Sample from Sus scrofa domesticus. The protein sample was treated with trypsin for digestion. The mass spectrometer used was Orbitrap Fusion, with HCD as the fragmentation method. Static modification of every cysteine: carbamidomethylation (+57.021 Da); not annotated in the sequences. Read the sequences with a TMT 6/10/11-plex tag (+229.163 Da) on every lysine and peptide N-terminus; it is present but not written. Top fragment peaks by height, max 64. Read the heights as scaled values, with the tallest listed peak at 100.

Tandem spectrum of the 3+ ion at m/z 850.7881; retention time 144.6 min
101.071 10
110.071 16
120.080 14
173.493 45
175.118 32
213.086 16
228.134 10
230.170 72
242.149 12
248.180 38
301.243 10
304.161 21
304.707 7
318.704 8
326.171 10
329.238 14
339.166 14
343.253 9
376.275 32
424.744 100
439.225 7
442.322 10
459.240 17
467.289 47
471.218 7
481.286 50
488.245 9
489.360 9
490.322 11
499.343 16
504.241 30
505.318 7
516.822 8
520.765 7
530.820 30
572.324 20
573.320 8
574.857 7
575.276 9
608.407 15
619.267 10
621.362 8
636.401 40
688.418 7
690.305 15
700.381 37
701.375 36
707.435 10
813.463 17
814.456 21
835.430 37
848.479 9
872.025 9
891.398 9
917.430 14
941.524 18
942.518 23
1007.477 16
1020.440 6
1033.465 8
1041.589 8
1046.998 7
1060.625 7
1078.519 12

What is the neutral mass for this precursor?
By the relation M = (m/z − 1.00728) × 3, M is 2549.342 Da.

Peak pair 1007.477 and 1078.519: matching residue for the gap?
The interval measures 71.042 and matches alanine (A), residue mass 71.037.

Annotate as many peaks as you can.
424.744 b6^2+, 230.170 cleaved tag, 481.286 b7^2+, 636.401 b4, 835.430 y7, 175.118 y1, 504.241 y9^2+, 530.820 b8^2+, 304.161 y2, 499.343 b3, 110.071 imm. H, 1007.477 y9, 213.086 internal PD, 608.407 a4, 120.080 imm. F, 329.238 b1, 1078.519 y10, 228.134 internal IN, 301.243 a1, 326.171 internal PDI, 442.322 b2, 848.479 b6, 575.276 y5, 488.245 y4, 318.704 b4^2+, 471.218 y4-NH3, 1060.625 b8

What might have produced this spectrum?
VIGHPDIVINNAAGN[Deamidated]FISPSER (high, 98%)